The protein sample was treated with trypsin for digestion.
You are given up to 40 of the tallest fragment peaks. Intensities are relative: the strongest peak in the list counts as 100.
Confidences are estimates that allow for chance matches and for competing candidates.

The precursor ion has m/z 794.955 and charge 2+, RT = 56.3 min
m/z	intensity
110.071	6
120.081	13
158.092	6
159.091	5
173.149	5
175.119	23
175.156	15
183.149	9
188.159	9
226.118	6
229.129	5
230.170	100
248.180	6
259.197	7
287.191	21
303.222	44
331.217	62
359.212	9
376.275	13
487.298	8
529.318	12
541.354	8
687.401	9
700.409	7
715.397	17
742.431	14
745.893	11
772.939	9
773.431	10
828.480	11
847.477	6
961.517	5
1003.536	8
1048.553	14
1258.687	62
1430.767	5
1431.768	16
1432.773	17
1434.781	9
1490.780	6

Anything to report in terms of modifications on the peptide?
Yes, specifically a TMT 6/10/11-plex tag on the N-terminus.

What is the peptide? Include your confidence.
[TMT6plex]-TPLSNFNVGAIAR, 0.99

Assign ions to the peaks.
120.081: immonium F
158.092: y1-NH3
175.119: y1
229.129: y2-NH3
230.170: cleaved tag
303.222: a1
331.217: b1
487.298: y5
541.354: b3
700.409: y7
742.431: b5
847.477: y8
961.517: y9
1003.536: b7
1048.553: y10
1258.687: y12